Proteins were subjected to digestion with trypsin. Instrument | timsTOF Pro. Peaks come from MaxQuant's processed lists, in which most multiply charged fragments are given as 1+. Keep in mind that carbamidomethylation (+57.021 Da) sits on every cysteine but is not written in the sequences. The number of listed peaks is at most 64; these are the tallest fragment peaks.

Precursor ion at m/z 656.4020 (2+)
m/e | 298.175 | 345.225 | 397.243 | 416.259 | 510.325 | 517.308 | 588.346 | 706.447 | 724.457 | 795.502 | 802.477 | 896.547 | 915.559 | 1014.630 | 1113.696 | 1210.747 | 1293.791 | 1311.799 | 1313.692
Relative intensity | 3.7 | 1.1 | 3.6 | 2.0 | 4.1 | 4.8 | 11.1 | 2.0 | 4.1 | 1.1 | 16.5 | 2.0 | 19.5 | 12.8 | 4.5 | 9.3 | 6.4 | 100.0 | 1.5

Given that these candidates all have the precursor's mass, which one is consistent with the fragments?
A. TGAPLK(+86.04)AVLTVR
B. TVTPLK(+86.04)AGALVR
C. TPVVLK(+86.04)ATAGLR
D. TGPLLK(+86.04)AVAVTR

The answer is C, TPVVLK(+86.04)ATAGLR.

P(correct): 0.90
Peak assignments: b3 at 298.175 | y3 at 345.225 | b4 at 397.243 | y4 at 416.259 | b5 at 510.325 | y5 at 517.308 | y6 at 588.346 | b6-H2O at 706.447 | b6 at 724.457 | b7 at 795.502 | y7 at 802.477 | b8 at 896.547 | y8 at 915.559 | y9 at 1014.630 | y10 at 1113.696 | y11 at 1210.747 | precursor at 1311.799